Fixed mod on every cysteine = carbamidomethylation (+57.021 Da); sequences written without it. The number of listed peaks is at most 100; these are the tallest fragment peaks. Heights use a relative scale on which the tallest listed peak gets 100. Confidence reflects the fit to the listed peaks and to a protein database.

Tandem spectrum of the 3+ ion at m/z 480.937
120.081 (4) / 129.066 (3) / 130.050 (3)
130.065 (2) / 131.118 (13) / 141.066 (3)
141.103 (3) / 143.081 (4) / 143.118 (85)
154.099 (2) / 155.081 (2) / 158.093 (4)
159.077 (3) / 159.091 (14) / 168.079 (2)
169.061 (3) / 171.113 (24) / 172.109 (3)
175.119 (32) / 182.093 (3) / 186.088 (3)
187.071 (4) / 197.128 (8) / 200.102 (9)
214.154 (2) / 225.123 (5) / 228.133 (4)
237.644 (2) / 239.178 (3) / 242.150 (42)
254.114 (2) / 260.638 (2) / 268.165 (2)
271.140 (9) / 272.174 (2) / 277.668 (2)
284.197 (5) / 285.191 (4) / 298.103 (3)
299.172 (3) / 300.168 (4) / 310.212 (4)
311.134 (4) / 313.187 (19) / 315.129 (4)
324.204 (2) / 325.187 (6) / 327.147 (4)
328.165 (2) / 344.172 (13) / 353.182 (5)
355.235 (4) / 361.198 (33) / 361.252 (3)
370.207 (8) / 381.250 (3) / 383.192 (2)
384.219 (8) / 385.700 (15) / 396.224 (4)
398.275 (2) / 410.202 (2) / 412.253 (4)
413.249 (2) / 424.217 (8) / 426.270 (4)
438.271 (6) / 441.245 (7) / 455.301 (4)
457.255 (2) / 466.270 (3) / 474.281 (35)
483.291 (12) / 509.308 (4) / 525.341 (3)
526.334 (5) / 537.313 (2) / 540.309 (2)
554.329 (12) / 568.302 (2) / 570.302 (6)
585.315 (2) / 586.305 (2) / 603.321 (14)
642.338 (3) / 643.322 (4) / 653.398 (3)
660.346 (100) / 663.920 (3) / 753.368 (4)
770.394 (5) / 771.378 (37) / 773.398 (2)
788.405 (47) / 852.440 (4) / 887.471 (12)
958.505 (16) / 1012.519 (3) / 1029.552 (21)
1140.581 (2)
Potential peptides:
1. GILQAAVQGELWR (confident)
Chemical formula: C65H105N19O18; Theoretical neutral mass: 1439.7885 Da; Bonds covered: 11 of 12; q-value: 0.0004
Fragment assignments: 660.346 y5; 143.118 a2; 788.405 y6; 242.150 int LQ; 771.378 y6-NH3; 474.281 y3; 361.198 y2; 175.119 y1; 171.113 b2; 1029.552 y9; 313.187 int LQA; 958.505 y8; 385.700 y6-H2O^2; 159.091 Imm-W; 603.321 y4; 344.172 y2-NH3; 887.471 y7; 483.291 b5; 554.329 b6; 271.140 int QAA; 200.102 int QA; 370.207 int QAAV; 570.302 y10-H2O^2; 284.197 b3; 526.334 a6; 770.394 y6-H2O; 187.071 int GE; 300.168 int LW; 412.253 b4; 355.235 int ILQ; 643.322 y5-NH3; 455.301 a5; 158.093 y1-NH3; 228.133 int VQ; 143.081 int AA; 315.129 int QGE; 426.270 int ILQA; 642.338 y5-H2O; 186.088 int QG; 1012.519 y9-NH3; 653.398 b7; 172.109 int QA-CO; 159.077 int GE-CO; 169.061 int GE-H2O; 299.172 int AVQ; 466.270 b5-NH3; 457.255 y3-NH3; 1140.581 y10-NH3; 585.315 y4-H2O; 214.154 int LQ-CO; 272.174 int LW-CO; 237.644 y3^2

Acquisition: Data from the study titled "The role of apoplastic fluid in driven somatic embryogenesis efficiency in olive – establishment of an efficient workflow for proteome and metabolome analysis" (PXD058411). Sample organism: Olea europaea subsp. europaea. Sample details: strain: cultivar Galega vulgar, embryogenic line; material: conditioned culture medium (secretome). Proteolytic enzyme: trypsin. The instrument used was Orbitrap Exploris 240.